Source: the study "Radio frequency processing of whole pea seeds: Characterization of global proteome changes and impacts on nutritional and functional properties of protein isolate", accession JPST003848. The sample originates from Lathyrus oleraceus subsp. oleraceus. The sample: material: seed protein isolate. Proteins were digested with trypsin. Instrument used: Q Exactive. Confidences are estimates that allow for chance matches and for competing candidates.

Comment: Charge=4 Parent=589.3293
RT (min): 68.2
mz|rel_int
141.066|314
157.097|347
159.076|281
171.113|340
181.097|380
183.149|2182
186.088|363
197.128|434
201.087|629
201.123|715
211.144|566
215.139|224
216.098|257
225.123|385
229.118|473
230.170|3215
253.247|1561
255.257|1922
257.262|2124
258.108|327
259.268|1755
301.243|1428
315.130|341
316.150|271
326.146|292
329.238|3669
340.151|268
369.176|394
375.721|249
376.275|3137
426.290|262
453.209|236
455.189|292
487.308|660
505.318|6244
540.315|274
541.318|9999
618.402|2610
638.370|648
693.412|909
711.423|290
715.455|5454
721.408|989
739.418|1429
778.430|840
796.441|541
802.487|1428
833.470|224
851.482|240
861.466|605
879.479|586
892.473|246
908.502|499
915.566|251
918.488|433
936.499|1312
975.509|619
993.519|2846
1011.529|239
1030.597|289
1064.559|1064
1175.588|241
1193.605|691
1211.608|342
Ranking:
1) (tmt)-VPDPTGTGGAEIDISPIEK(tmt) (confidence 0.99)
Molecular formula: C98[13C]8H174N22[15N]2O35 | Theoretical neutral mass: 2353.2783 Da | Share of listed intensity explained: 79% | Backbone bonds with an ion: 15 of 18 | Protein: Low-temperature-induced 65 kDa protein (KIW84_012911, A0A9D5BIT4) | Location: 161-179
Explained peaks: 141.07 = int. TG-H2O, 159.08 = int. TG, 183.15 = int. PI-CO, 186.09 = int. GGA, 201.09 = int. AE, 201.12 = int. IS, 211.14 = int. PI, 216.10 = int. GTG, 229.12 = int. ID, 230.17 = cleaved tag, 258.11 = int. GAE, 301.24 = a1, 315.13 = int. GGAE, 316.15 = int. DIS, 329.24 = b1, 376.28 = y1, 426.29 = b2, 487.31 = y2-H2O, 505.32 = y2, 541.32 = b3, 618.40 = y3, 638.37 = b4, 711.42 = a5, 715.46 = y4, 721.41 = b5-H2O, 739.42 = b5, 778.43 = b6-H2O, 796.44 = b6, 802.49 = y5, 879.48 = b7-H2O, 915.57 = y6, 936.50 = b8-H2O, 993.52 = b9-H2O, 1011.53 = b9, 1030.60 = y7, 1064.56 = b10-H2O, 1193.61 = b11-H2O, 1211.61 = b11